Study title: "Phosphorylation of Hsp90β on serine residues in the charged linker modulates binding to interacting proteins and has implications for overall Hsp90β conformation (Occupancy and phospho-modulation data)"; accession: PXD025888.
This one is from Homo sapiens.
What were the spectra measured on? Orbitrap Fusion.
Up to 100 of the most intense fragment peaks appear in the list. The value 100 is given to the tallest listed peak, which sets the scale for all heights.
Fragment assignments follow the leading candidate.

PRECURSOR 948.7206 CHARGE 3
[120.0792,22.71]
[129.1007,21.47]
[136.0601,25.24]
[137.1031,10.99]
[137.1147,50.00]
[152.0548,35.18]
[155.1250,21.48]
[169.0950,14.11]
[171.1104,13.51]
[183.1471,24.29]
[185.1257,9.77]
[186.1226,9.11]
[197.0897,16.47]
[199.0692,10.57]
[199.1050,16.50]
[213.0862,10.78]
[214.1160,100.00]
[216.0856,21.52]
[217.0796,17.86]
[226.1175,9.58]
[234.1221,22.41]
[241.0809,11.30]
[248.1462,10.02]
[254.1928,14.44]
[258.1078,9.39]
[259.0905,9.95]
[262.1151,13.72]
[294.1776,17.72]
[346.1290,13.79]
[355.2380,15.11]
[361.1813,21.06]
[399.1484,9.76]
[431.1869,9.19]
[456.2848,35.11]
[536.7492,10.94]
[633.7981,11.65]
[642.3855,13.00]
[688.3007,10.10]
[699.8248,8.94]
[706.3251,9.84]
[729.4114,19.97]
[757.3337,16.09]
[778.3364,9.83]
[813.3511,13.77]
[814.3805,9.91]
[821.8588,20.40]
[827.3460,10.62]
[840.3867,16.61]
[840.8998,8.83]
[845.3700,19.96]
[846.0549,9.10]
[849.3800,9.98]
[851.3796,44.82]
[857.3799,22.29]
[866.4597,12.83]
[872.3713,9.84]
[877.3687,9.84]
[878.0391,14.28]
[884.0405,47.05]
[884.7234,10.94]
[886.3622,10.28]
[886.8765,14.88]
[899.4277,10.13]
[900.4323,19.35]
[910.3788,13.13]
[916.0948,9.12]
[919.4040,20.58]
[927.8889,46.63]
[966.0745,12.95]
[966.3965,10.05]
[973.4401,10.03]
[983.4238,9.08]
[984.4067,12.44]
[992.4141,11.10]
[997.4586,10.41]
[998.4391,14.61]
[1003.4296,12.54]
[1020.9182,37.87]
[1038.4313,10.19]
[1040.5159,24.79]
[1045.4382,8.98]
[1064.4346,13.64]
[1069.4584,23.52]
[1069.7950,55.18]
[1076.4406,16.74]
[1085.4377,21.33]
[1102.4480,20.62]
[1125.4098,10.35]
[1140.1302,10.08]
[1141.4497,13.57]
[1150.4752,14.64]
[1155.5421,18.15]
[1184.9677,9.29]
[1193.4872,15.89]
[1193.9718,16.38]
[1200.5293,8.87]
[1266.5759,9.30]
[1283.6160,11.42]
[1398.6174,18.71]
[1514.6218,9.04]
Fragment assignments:
155.1250,y1+ +K(+8)
254.1928,y2+ +V
355.2380,y3+ +T
456.2848,y4+ +T
642.3855,y6+ +SV
729.4114,y7+ +S
866.4597,y8+ +H
1040.5159,y10+ +SS
1155.5421,y11+ +D
1283.6160,y12+ +Q
1398.6174,y13+ +D
699.8248,y13++
757.3337,y14++ +D
821.8588,y15++ +E
886.3622,y16++ +E
214.1160,b2+ +VN
361.1813,b3+ +F
137.1147,y1-H2O+
1266.5759,y12-NH3+
633.7981,y12-NH3++
813.3511,y15-NH3++
877.3687,y16-H2O++
927.8889,y17-H3PO4++
992.4141,y18-H3PO4++
1020.9182,y19-H3PO4++
1085.4377,y20-H3PO4++
1125.4098,y20-H2O++
1193.4872,y22-H3PO4++
197.0897,b2-NH3+
431.1869,b4-NH3+
186.1226,a2+
120.0792,immonium F
886.8765,y16++ M+1
1193.9718,y22-H3PO4++ M+1
Proposed sequence: VNFSEEGET(ph)EEDDQDSSHSSVTTVK(+8) [99%]
Error: +0.5 ppm
Intensity explained: 41%
Backbone bonds with an ion: 16 of 24
Organism: Homo sapiens